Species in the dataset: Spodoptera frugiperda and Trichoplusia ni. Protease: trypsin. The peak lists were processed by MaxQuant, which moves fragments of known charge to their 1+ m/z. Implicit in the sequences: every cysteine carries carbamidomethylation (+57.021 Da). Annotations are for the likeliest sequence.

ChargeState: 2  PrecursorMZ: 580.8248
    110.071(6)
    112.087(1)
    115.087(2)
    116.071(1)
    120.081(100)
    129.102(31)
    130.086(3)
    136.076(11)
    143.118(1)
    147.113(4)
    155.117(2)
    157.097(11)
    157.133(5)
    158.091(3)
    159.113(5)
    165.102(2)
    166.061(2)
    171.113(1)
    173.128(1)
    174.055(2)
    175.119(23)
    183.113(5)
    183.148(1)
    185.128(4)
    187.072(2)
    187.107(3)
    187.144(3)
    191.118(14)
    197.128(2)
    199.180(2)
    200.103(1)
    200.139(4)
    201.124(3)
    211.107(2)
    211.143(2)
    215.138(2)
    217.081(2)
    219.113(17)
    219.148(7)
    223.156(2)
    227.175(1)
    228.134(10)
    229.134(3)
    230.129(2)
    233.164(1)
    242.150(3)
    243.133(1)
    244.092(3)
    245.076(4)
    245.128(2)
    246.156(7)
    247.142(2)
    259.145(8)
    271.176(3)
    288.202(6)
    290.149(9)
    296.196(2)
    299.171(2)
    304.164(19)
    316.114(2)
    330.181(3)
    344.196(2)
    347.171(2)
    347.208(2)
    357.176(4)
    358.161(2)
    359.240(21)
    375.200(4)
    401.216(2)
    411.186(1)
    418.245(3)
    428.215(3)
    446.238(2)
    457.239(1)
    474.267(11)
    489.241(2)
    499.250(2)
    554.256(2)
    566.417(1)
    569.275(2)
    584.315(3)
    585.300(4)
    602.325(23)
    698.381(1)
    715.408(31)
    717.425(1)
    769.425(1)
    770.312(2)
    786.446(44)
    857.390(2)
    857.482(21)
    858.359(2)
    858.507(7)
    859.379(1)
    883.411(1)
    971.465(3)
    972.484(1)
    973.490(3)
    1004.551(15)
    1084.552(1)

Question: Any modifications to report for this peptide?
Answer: No modifications to list.

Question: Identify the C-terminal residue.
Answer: Arginine [R].

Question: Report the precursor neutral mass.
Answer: Evaluating 2 × (m/z − 1.00728) gives 1159.635 Da.

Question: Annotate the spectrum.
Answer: 175.119 y1+, 246.156 y2+, 359.240 y3+, 474.267 y4+, 602.325 y5+, 715.408 y6+, 786.446 y7+, 857.482 y8+, 1004.551 y9+, 157.097 b2+, 304.164 b3+, 375.200 b4+, 446.238 b5+, 158.091 y1-NH3+, 457.239 y4-NH3+, 584.315 y5-H2O+, 585.300 y5-NH3+, 698.381 y6-NH3+, 769.425 y7-NH3+, 129.102 a2+, 347.208 a4+, 418.245 a5+, 157.133 AL-CO internal, 185.128 AL internal, 191.118 FA-CO internal, 219.113 FA internal, 219.148 VF-CO internal, 242.150 LQ internal, 244.092 QD internal, 247.142 VF internal, 290.149 FAA internal, 357.176 LQD internal, 428.215 ALQD internal, 112.087 immonium R-NH3, 120.081 immonium F

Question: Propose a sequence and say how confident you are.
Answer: GVFAALQDIAR
Certainty: almost certain
Runners-up: none found